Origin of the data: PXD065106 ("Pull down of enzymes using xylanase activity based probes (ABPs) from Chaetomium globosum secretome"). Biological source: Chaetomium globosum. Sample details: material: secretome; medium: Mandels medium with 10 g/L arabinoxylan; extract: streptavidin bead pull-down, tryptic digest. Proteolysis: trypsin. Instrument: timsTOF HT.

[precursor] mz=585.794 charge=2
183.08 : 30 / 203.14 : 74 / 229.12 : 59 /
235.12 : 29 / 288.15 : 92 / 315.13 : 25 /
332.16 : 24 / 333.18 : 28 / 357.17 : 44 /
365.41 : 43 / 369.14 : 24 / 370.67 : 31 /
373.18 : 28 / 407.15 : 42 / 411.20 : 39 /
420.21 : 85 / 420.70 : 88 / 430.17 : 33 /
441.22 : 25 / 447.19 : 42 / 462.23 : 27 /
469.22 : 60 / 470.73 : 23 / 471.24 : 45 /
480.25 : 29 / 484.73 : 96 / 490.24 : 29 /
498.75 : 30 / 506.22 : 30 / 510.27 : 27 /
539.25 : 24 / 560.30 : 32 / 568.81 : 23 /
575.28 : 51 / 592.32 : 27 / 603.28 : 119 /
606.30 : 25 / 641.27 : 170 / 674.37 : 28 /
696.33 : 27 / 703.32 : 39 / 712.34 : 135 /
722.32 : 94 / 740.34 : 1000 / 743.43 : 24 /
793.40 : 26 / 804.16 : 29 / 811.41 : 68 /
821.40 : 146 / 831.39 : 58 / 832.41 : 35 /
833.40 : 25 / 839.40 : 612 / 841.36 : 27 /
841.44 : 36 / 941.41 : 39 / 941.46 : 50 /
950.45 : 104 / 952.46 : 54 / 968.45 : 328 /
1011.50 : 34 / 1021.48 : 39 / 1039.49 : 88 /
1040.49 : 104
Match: HPAYDGVVEAL [near certain, 99%]
Chemical formula: C53H79N13O17
Theoretical neutral mass: 1169.5717 Da
Bond coverage: 7 of 10
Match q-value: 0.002
Peptide ends: one end was not made by the enzyme
Order not shown by the fragments: H1-P2, A3-Y4, D5-G6
Peaks accounted for:
y2: 203.14
b2: 235.12
b4: 469.22
b6: 641.27
b7: 740.34
b7++: 370.67
b8: 839.40
b8++: 420.21
b9: 968.45
b9++: 484.73
b10: 1039.49
b3-H2O: 288.15
b7-H2O: 722.32
b8-H2O: 821.40
b8-H2O++: 411.20
b9-H2O: 950.45
b10-H2O: 1021.48
a4: 441.22
a7: 712.34
a8: 811.41
int(VE): 229.12
int(AYDG): 407.15
int(PAYD): 447.19
int(PAYDGV): 603.28
b8++ M+1: 420.70